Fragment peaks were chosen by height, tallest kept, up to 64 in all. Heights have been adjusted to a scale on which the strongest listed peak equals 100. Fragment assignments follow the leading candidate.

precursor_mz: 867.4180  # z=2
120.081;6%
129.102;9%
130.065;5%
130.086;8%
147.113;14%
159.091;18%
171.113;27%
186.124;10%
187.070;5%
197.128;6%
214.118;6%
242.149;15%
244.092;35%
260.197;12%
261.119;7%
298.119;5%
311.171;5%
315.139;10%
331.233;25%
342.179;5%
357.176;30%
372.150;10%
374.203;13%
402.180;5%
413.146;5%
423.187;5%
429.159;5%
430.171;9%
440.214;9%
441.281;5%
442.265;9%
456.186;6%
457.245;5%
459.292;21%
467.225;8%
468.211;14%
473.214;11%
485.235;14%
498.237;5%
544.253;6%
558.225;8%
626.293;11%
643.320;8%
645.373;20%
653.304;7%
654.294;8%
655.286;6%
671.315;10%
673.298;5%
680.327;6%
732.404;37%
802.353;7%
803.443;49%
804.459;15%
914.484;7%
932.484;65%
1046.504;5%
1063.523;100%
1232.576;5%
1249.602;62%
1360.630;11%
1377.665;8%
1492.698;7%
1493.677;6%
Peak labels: 147.113 y1 +K, 260.197 y2 +L, 331.233 y3 +A, 459.292 y4 +Q, 645.373 y5 +W, 732.404 y6 +S, 803.443 y7 +A, 932.484 y8 +E, 1063.523 y9 +M, 1249.602 y10 +W, 1377.665 y11 +Q, 1492.698 y12 +D, 171.113 b2 +LG, 242.149 b3 +A, 357.176 b4 +D, 485.235 b5 +Q, 671.315 b6 +W, 802.353 b7 +M, 129.102 y1-H2O, 130.086 y1-NH3, 441.281 y4-H2O, 442.265 y4-NH3, 1046.504 y9-NH3, 1232.576 y10-NH3, 1360.630 y11-NH3, 680.327 y11-H2O(2+), 467.225 b5-H2O, 468.211 b5-NH3, 653.304 b6-H2O, 643.320 a6, 187.070 internal AD, 244.092 internal DQ, 372.150 internal GADQ, 402.180 internal SWQ, 430.171 internal DQW, 473.214 internal ASWQ, 159.091 immonium W
Suggested sequence: LGADQWMEASWQALK
Estimated confidence: secure, 99%
PTMs: none
Elemental formula: C78H116N20O23S
Calculated monoisotopic mass: 1732.8243 Da
Precursor mass error: -1.6 ppm
Backbone bonds with an ion: 13 of 14
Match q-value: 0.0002
Protein: Putative RagA protein (PBR_0001, D8DXH1)

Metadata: Source species: Segatella baroniae B14. Recorded for this sample: strain: B14; material: cells; medium: M2-B. The digestion used trypsin. Setup: Q Exactive HF, HCD.